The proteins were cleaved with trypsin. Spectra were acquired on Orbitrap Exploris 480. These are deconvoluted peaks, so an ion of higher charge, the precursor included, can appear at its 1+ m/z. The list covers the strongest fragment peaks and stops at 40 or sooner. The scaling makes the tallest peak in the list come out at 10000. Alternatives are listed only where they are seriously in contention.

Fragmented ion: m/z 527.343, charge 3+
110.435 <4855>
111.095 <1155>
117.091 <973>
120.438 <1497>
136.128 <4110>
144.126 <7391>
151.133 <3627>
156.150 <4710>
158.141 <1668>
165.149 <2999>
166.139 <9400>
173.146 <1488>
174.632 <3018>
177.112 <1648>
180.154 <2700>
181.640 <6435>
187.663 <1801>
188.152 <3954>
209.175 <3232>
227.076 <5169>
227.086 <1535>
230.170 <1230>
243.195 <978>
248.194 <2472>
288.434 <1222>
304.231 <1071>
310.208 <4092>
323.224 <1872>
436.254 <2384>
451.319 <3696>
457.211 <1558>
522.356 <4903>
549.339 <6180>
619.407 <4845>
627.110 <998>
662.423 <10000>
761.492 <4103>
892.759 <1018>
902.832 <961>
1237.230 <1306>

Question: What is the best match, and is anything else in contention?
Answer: (tmtpro)-MIIVLSPAK(tmtpro) (confident, 99%)

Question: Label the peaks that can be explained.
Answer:
| m/z | ion |
|---|---|
| 451.319 | y1+ |
| 522.356 | y2+ |
| 619.407 | y3+ |
| 310.208 | y3++ |
| 436.254 | b1+ |
| 549.339 | b2+ |
| 662.423 | b3+ |
| 761.492 | b4+ |

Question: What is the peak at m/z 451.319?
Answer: At m/z 451.319: y1+, corresponding to the last residue (K), charge 1+.